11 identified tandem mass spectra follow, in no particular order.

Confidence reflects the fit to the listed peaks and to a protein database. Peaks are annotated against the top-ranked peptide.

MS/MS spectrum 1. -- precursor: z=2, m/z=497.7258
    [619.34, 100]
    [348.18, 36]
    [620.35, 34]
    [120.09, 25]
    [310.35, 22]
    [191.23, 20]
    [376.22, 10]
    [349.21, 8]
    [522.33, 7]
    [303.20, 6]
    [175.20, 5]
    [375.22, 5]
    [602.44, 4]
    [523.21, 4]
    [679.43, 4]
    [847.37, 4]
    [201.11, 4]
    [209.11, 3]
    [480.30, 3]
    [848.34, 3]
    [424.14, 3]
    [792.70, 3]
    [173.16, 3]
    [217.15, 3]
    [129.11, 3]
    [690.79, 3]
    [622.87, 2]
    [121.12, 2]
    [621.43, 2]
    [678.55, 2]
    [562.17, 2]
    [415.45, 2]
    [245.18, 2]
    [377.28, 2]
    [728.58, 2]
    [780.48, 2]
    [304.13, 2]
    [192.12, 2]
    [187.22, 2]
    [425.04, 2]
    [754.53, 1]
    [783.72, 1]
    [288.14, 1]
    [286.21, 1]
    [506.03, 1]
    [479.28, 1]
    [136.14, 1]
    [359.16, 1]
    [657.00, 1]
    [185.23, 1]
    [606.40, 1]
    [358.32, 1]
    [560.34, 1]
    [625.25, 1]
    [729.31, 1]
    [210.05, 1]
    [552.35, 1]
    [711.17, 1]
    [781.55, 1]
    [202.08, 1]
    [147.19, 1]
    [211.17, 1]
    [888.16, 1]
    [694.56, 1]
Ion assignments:
y1: 175.20
y3: 375.22
y4: 522.33
y5: 619.34
y5++: 310.35
y6: 847.37
b2: 376.22
a2: 348.18
b2 isotope: 377.28
Best candidate: FC[+125.0477]PFAER (0.90)

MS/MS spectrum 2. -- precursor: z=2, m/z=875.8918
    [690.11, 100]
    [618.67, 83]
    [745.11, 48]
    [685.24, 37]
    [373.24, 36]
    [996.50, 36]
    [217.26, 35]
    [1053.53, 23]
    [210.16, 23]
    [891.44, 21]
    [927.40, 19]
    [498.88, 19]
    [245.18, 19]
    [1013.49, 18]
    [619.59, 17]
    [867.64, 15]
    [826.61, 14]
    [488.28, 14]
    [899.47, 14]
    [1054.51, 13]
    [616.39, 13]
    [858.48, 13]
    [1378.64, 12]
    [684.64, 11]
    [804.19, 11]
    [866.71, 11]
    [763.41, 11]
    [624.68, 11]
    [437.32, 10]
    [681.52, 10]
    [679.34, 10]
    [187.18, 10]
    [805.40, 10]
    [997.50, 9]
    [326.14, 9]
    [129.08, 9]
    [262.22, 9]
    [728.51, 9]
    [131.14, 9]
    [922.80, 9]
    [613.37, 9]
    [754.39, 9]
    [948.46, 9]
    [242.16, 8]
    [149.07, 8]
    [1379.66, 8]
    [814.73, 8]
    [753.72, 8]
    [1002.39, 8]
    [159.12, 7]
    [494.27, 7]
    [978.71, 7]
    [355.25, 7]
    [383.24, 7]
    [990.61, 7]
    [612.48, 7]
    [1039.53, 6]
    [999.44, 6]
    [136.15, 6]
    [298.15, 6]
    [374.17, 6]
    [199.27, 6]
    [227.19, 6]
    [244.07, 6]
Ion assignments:
y2: 262.22
y4: 488.28
y5: 616.39
y8: 899.47
y9: 996.50
y9++: 498.88
y10: 1053.53
y12: 1378.64
y12++: 690.11
b2: 245.18
b3: 373.24
y2-H2O: 244.07
b2-H2O: 227.19
b3-H2O: 355.25
b9-H2O: 1002.39
a2: 217.26
y13-H2O++ or b13++: 745.11
y9 isotope: 997.50
y10 isotope: 1054.51
y12 isotope: 1379.66
Best candidate: MLQPC[+125.0477]GPPADKPEEN (0.90)

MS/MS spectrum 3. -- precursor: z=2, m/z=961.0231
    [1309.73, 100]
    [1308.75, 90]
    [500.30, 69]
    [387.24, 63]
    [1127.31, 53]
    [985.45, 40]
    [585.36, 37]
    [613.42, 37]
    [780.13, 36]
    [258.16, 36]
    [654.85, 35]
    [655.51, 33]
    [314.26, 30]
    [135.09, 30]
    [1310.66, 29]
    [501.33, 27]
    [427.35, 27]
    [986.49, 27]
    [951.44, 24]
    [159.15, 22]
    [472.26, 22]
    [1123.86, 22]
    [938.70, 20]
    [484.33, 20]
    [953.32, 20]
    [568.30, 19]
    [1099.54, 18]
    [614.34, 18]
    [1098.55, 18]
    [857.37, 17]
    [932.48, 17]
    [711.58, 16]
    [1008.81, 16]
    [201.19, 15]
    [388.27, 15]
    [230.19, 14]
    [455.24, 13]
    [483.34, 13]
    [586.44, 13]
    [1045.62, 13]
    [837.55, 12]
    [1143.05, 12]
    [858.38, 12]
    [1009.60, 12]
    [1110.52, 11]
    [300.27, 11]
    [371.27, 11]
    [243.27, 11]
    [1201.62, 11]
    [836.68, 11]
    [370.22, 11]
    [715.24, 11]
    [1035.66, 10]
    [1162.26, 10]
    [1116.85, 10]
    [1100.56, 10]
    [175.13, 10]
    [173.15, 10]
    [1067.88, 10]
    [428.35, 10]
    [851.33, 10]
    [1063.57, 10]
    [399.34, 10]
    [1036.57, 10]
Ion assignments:
y1: 175.13
y4: 501.33
y6: 857.37
y7: 985.45
y8: 1098.55
y10: 1308.75
y10++: 654.85
y11++: 711.58
b2: 258.16
b3: 387.24
b4: 500.30
b5: 613.42
y4-H2O: 483.34
y4-NH3: 484.33
a2: 230.19
a4: 472.26
a5: 585.36
b3 isotope: 388.27
b5 isotope: 614.34
y6 isotope: 858.38
y7 isotope: 986.49
Best candidate: WAELLPLLQQC[+125.0477]QVVR (0.90)

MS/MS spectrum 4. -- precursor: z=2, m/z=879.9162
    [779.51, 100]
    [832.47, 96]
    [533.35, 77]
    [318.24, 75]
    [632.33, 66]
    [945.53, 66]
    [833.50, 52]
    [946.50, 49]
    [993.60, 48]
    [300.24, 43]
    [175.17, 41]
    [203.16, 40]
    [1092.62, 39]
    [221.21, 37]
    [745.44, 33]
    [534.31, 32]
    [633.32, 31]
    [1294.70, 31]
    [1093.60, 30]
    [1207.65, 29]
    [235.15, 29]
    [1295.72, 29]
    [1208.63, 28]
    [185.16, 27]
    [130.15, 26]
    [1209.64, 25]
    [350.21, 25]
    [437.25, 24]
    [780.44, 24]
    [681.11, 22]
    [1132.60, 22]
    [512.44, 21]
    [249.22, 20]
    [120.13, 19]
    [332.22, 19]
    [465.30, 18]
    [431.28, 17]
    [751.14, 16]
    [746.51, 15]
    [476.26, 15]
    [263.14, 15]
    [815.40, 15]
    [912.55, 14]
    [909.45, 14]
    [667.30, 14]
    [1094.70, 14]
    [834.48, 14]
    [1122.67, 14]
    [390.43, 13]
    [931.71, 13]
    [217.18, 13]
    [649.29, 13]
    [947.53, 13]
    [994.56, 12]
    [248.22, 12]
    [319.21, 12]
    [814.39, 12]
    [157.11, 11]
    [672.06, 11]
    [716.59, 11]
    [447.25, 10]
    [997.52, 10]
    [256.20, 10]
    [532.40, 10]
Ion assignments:
y2: 248.22
y3: 476.26
y4: 533.35
y5: 632.33
y6: 745.44
y7: 832.47
y8: 945.53
y9: 1092.62
y10: 1207.65
y11: 1294.70
b2: 203.16
b3: 318.24
b4: 465.30
b6: 667.30
b7: 814.39
y1-NH3: 130.15
y7-NH3: 815.40
b2-H2O: 185.16
b3-H2O: 300.24
b4-H2O: 447.25
b6-H2O: 649.29
b8-H2O: 909.45
a2: 175.17
a4: 437.25
F immonium: 120.13
y4 isotope: 534.31
y5 isotope: 633.32
y6 isotope: 746.51
y7 isotope: 833.50
y8 isotope: 946.50
y9 isotope: 1093.60
y11 isotope: 1295.72
Best candidate: TTDFSDFLSIVGC[+125.0477]TK (0.90)

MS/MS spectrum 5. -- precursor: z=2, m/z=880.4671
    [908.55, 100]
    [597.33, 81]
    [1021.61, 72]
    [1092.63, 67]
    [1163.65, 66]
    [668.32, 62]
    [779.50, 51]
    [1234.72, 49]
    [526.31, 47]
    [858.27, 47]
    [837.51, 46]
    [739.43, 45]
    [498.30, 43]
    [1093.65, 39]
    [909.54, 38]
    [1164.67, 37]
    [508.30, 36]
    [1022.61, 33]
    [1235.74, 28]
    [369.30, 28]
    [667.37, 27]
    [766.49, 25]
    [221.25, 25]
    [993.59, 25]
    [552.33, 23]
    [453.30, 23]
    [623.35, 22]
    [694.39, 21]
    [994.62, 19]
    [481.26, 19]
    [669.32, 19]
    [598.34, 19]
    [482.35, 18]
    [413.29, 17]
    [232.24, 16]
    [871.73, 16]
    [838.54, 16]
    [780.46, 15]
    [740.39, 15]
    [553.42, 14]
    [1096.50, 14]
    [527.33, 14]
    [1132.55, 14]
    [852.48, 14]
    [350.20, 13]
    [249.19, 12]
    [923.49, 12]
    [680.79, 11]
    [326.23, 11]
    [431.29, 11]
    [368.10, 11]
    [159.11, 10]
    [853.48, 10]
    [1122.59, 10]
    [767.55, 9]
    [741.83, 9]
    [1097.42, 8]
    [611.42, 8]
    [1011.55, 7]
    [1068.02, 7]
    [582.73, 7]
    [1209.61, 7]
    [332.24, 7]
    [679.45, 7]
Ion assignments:
y2: 232.24
y3: 369.30
y4: 482.35
y6: 667.37
y7: 766.49
y8: 837.51
y9: 908.55
y10: 1021.61
y11: 1092.63
y12: 1163.65
y12++: 582.73
y13: 1234.72
b2: 326.23
b3: 413.29
b4: 526.31
b5: 597.33
b6: 668.32
b7: 739.43
b8: 852.48
b9: 923.49
b4-H2O: 508.30
a4: 498.30
precursor-H2O++: 871.73
b4 isotope: 527.33
b5 isotope: 598.34
b6 isotope: 669.32
b7 isotope: 740.39
y7 isotope: 767.55
y8 isotope: 838.54
b8 isotope: 853.48
y9 isotope: 909.54
y10 isotope: 1022.61
y12 isotope: 1164.67
y13 isotope: 1235.74
Best candidate: C[+125.0477]PSIAAAIAAVNALHGR (0.90)

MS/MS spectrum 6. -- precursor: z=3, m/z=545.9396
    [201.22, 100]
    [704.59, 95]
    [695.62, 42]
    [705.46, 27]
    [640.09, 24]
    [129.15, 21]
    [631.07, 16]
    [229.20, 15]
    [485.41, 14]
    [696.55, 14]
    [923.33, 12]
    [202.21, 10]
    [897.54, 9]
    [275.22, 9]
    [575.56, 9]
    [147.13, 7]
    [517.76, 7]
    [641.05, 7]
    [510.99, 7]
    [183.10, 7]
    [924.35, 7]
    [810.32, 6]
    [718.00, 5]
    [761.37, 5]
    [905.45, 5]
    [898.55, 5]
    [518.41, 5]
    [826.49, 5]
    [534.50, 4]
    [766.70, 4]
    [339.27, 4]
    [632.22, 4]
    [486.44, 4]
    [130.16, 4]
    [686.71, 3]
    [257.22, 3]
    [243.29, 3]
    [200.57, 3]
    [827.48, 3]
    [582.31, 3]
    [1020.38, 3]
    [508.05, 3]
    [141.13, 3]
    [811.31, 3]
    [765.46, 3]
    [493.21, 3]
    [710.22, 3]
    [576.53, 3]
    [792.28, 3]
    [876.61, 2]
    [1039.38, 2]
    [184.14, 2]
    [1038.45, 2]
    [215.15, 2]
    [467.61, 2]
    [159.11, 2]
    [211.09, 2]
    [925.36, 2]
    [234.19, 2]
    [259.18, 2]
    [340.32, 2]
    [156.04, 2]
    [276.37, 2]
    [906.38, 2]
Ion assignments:
y1: 147.13
y2: 275.22
y4: 485.41
y4++: 243.29
y6: 826.49
y7: 897.54
y8++: 517.76
y9++: 575.56
y10++: 640.09
y11++: 704.59
b2: 229.20
b7: 810.32
b8: 1038.45
y1-H2O: 129.15
y2-H2O: 257.22
y10-H2O++: 631.07
y11-H2O++: 695.62
b2-H2O: 211.09
b8-H2O: 1020.38
a2: 201.22
y4 isotope: 486.44
b7 isotope: 811.31
y6 isotope: 827.48
y7 isotope: 898.55
Best candidate: DLEEDHAC[+125.0477]IPIKK (0.90)

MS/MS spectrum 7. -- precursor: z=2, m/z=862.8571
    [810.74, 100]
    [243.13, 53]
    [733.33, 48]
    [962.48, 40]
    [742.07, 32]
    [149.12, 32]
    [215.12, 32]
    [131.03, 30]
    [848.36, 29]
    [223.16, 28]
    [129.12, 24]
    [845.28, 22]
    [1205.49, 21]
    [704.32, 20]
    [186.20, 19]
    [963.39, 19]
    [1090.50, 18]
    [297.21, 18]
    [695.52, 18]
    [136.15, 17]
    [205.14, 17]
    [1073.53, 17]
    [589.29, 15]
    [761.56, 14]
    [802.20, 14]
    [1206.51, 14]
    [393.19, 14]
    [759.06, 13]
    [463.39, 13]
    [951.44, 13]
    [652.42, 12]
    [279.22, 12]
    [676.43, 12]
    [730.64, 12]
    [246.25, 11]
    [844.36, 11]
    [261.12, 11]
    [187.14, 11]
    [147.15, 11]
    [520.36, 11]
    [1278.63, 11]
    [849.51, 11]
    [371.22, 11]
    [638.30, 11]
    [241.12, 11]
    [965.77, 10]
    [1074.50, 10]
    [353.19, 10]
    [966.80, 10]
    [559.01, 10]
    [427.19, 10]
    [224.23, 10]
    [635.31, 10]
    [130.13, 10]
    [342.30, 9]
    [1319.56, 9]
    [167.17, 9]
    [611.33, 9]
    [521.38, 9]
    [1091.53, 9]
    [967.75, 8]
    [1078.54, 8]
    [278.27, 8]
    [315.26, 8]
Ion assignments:
y1: 147.15
y2: 246.25
y4: 589.29
y5: 676.43
y6: 733.33
y7: 848.36
y8: 962.48
y9: 1090.50
y10: 1205.49
y11: 1319.56
y12++: 742.07
b2: 243.13
b4: 520.36
b5: 635.31
y1-H2O: 129.12
a2: 215.12
Y immonium: 136.15
y7 isotope: 849.51
y8 isotope: 963.39
y9 isotope: 1091.53
y10 isotope: 1206.51
Best candidate: IEYNDQNDGSC[+125.0477]DVK (0.90)

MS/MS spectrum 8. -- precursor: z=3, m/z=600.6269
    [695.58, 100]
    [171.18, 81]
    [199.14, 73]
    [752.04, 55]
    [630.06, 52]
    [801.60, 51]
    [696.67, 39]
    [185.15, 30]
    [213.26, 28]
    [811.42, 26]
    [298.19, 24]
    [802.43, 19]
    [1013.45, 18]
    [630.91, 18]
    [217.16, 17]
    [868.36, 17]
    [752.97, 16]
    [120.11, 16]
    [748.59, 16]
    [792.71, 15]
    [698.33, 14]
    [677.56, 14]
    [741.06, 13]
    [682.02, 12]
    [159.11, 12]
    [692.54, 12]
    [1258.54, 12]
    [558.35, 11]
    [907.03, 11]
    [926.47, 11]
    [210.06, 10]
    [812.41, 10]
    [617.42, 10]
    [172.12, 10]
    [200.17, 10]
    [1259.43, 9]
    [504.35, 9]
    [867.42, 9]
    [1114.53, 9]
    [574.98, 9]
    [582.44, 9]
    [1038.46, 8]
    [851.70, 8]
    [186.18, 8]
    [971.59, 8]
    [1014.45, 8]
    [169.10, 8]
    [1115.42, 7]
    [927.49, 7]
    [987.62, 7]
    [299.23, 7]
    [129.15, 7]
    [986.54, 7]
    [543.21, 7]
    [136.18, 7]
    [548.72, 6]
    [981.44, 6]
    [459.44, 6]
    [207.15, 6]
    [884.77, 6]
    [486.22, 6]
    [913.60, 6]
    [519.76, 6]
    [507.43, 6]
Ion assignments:
y3: 504.35
y5: 698.33
y6: 811.42
y7: 926.47
y8: 1013.45
y8++: 507.43
y9: 1114.53
y11: 1258.54
y11++: 630.06
y12++: 695.58
y13++: 752.04
y14++: 801.60
b2: 199.14
b3: 298.19
y1-H2O: 129.15
y9-H2O++: 548.72
a2: 171.18
y6 isotope: 812.41
y7 isotope: 927.49
y8 isotope: 1014.45
y9 isotope: 1115.42
y11 isotope: 1259.43
Best candidate: VVVLMGSTSDLGHC[+125.0477]EK (0.90)

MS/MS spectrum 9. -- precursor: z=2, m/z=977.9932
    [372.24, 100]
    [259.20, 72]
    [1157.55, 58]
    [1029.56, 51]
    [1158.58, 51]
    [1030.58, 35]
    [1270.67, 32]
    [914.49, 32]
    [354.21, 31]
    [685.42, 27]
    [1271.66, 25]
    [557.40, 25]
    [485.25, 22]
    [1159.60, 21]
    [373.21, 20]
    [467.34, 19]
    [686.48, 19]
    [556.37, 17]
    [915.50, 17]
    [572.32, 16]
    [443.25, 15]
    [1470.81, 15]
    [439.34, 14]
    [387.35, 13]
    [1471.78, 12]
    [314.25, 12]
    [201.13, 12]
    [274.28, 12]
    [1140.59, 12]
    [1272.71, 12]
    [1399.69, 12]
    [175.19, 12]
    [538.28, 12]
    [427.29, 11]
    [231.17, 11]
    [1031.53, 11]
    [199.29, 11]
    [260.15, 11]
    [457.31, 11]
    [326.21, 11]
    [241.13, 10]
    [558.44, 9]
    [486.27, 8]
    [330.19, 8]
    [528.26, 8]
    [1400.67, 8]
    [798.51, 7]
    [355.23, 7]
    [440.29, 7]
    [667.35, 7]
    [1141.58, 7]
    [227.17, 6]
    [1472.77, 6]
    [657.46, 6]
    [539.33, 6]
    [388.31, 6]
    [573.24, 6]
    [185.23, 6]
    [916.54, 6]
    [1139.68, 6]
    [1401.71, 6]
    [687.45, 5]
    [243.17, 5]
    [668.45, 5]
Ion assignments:
y1: 175.19
y2: 274.28
y3: 387.35
y5: 557.40
y6: 686.48
y7: 914.49
y8: 1029.56
y9: 1157.55
y10: 1270.67
y11: 1399.69
y12: 1470.81
b2: 259.20
b3: 372.24
b4: 485.25
b5: 556.37
b6: 685.42
b7: 798.51
y9-H2O: 1139.68
y9-NH3: 1140.59
b2-H2O: 241.13
b3-H2O: 354.21
b4-H2O: 467.34
b5-H2O: 538.28
b6-H2O: 667.35
a2: 231.17
a4: 457.31
a5: 528.26
a6: 657.46
b3 isotope: 373.21
b4 isotope: 486.27
y5 isotope: 558.44
y6 isotope: 687.45
y7 isotope: 915.50
y8 isotope: 1030.58
y9-NH3 isotope: 1141.58
y9 isotope: 1158.58
y10 isotope: 1271.66
y11 isotope: 1400.67
y12 isotope: 1471.78
Best candidate: EELIAELQDC[+125.0477]EGLIVR (0.90)

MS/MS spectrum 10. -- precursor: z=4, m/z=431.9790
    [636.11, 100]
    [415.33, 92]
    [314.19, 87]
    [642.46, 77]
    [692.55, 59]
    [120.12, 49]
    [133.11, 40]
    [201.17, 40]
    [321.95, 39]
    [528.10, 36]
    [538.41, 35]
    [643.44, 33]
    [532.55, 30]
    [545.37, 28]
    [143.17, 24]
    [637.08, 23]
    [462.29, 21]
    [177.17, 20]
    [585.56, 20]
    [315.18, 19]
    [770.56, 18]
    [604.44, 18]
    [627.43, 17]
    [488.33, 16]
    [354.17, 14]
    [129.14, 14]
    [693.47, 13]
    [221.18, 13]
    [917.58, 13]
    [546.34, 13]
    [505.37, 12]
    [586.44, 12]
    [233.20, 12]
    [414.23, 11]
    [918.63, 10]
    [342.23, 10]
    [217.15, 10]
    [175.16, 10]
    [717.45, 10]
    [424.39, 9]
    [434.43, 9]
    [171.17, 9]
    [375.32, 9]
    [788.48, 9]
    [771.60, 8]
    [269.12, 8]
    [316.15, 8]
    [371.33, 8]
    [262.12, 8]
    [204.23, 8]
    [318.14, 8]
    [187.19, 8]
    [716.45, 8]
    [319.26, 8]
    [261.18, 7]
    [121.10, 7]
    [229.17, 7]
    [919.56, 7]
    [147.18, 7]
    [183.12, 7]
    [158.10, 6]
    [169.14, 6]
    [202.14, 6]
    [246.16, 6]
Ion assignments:
y1: 175.16
y2: 246.16
y4: 545.37
y5: 642.46
y5++: 321.95
y6: 770.56
y7: 917.58
y8++: 528.10
y9++: 585.56
y10++: 636.11
y11++: 692.55
y11+++: 462.29
b2: 342.23
y1-NH3: 158.10
y2-NH3: 229.17
y3-H2O: 414.23
a2: 314.19
y12+++ or b4-H2O: 538.41
F immonium: 120.12
y4 isotope: 546.34
y5 isotope: 643.44
y6 isotope: 771.60
Best candidate: IC[+125.0477]LTDHFKPLWAR (0.90)

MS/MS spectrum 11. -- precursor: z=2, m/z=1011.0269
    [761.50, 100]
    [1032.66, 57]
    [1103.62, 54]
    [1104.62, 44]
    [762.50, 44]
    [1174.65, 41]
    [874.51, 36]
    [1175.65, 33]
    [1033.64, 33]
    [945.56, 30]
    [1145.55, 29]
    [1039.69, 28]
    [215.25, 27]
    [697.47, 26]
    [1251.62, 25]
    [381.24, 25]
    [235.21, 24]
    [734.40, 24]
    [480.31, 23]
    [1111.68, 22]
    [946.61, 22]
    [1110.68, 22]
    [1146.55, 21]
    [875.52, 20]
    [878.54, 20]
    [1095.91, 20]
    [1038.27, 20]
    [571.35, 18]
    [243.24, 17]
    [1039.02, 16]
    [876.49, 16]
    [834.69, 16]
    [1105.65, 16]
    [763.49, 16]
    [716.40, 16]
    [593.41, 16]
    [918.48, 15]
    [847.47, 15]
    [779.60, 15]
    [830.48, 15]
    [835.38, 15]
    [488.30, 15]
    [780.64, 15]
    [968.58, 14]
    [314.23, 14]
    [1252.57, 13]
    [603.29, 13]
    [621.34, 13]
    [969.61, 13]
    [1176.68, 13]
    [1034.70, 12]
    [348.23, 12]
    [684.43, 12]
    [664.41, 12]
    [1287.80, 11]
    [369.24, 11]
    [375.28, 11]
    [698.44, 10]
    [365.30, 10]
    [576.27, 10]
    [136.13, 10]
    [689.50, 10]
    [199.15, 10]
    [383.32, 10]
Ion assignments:
y3: 381.24
y4: 480.31
y5: 593.41
y6: 664.41
y7: 761.50
y8: 874.51
y9: 945.56
y10: 1032.66
y11: 1103.62
y12: 1174.65
y13: 1287.80
b2: 235.21
b3: 348.23
b4: 576.27
b6: 734.40
b7: 847.47
b8: 918.48
b6-H2O: 716.40
y7 isotope: 762.50
y8 isotope: 875.52
y9 isotope: 946.61
y10 isotope: 1033.64
y11 isotope: 1104.62
y12 isotope: 1175.65
Best candidate: YAIC[+125.0477]SALAASALPALVM[+15.9949]SK (0.90)

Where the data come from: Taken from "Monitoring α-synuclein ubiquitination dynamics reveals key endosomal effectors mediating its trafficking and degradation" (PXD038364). Sample species: Homo sapiens. Peptides were generated by digestion with trypsin. Fragment masses are of low resolution, good to about 0.5 m/z.